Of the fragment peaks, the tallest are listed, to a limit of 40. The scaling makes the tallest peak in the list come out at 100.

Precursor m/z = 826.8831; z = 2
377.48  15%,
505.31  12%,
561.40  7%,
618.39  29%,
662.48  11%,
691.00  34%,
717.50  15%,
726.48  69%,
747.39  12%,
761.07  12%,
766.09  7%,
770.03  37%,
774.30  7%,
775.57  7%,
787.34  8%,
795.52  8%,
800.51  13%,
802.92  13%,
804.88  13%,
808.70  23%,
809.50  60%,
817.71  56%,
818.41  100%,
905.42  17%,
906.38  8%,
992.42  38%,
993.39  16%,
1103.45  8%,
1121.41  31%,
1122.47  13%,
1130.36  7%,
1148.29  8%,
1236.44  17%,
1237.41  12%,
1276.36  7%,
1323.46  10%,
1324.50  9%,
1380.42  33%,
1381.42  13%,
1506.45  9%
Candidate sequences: {"NSAGSDESSAELKTEK": 0.99}
Formula: C65H109N19O31; Theoretical neutral mass: 1651.7537 Da; Precursor mass error: -1.2 ppm; Intensity explained: 67%; Source protein: non-specific serine/threonine protein kinase (BEMITA_LOCUS13833, A0A9P0AP93); Position in protein: 831-846; Species: Bemisia tabaci; Neutral mass: 1651.752 Da
Assigned peaks: 505.31 = y4; 618.39 = y5 +L; 747.39 = y6 +E; 905.42 = y8 +SA; 992.42 = y9 +S; 1121.41 = y10 +E; 561.40 = y10^2; 1236.44 = y11 +D; 1323.46 = y12 +S; 662.48 = y12^2; 1380.42 = y13 +G; 691.00 = y13^2; 726.48 = y14^2 +A; 770.03 = y15^2 +S; 1148.29 = b12; 1276.36 = b13 +K; 1506.45 = b15 +TE; 800.51 = y7-H2O; 1103.45 = y10-H2O; 717.50 = y14-H2O^2; 761.07 = y15-H2O^2; 1130.36 = b12-H2O; 817.71 = parent-H2O^2; 993.39 = y9 isotope; 1122.47 = y10 isotope; 1237.41 = y11 isotope; 1324.50 = y12 isotope; 1381.42 = y13 isotope

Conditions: Organism: Bemisia tabaci. Recorded for this sample: material: whole adult insects; medium: cotton seedlings. The proteins had been digested by trypsin. Note that the instrument was LTQ Orbitrap Velos. MS2 resolution: low (0.5 m/z tolerance).